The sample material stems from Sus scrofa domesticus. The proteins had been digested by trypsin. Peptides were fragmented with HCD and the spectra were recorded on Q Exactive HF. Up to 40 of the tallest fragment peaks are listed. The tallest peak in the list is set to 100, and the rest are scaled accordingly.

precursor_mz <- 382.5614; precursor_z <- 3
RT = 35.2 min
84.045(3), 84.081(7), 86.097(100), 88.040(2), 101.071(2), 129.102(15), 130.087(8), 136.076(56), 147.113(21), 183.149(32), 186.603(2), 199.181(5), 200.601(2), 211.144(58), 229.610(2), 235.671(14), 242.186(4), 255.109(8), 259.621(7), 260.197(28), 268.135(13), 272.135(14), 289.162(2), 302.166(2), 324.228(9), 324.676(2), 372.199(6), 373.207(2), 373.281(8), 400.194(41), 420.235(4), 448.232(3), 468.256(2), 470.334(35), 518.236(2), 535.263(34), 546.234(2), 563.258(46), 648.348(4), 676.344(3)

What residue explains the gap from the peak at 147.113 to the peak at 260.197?
The gap equals 113.084 and corresponds to leucine or isoleucine (L/I), which has a residue mass of 113.084.

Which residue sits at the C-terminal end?
K, lysine.

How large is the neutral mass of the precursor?
M = (m/z − 1.00728) × 3 = 1144.662 Da.

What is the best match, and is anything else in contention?
#1 DRQYLPLIK, 99%

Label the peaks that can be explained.
147.11 y1, 260.20 y2, 373.28 y3, 470.33 y4, 235.67 y4++, 272.14 b2, 400.19 b3, 200.60 b3++, 563.26 b4, 676.34 b5, 129.10 y1-H2O, 130.09 y1-NH3, 242.19 y2-H2O, 255.11 b2-NH3, 546.23 b4-NH3, 88.04 a1, 372.20 a3, 535.26 a4, 648.35 a5, 183.15 internal-LP-CO, 211.14 internal-LP, 324.23 internal-LPL, 448.23 internal-RQY, 84.05 imm Q-NH3, 84.08 imm K-NH3, 86.10 imm L/I, 101.07 imm Q, 136.08 imm Y

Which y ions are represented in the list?
y1, y2, y3 and y4.